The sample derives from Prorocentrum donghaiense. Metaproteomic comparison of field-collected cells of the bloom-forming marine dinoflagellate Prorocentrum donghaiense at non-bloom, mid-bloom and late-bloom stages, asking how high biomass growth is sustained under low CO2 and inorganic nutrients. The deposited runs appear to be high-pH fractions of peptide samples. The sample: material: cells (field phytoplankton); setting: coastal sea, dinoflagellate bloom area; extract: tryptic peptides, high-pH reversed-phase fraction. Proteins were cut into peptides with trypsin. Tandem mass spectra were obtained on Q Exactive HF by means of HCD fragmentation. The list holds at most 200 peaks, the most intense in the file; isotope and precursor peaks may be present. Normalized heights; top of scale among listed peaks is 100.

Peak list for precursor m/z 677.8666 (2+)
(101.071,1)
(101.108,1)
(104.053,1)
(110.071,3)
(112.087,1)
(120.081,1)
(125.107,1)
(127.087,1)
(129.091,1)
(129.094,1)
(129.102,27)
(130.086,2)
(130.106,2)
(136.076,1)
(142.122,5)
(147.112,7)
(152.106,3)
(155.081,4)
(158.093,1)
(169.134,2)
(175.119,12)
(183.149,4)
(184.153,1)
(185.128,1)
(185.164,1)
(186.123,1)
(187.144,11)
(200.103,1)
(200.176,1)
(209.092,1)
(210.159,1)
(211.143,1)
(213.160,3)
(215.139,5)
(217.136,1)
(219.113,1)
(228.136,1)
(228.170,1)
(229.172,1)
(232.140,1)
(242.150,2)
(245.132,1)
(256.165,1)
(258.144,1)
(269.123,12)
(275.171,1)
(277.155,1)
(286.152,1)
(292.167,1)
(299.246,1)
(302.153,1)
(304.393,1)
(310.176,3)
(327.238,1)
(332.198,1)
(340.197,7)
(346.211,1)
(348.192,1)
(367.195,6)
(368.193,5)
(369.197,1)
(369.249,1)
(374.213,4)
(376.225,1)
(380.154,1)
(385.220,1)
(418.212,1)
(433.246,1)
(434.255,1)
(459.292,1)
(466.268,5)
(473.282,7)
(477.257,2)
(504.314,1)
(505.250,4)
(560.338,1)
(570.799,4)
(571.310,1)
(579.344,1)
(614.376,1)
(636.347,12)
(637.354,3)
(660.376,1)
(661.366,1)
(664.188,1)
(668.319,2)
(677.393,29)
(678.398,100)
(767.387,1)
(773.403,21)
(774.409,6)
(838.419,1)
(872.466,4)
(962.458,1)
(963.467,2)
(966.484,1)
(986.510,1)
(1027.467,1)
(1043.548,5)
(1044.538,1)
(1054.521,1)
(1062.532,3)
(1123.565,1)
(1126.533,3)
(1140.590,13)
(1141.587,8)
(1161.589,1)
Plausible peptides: {"LTPGNVHYVAQR": "99%"}
Precursor mass error: +2.4 ppm; Matched intensity: 35%; Neutral mass: 1353.719 Da; Residues the ladder does not order: L1-T2, A10-Q11
What each peak is: 175.119: y1+, 374.213: y3+, 473.282: y4+, 636.347: y5+, 773.403: y6+, 872.466: y7+, 986.510: y8+, 1043.548: y9+, 1140.590: y10+, 570.799: y10++, 215.139: b2+, 158.093: y1-NH3+, 286.152: y2-NH3+, 1123.565: y10-NH3+, 187.144: a2+, 269.123: int. PGN, 368.193: int. PGNV, 505.250: int. PGNVH, 668.319: int. PGNVHY, 101.071: imm(Q), 110.071: imm(H), 112.087: imm(R-NH3), 136.076: imm(Y), 369.197: int. PGNV iso1, 637.354: y5+ iso1, 774.409: y6+ iso1, 1141.587: y10+ iso1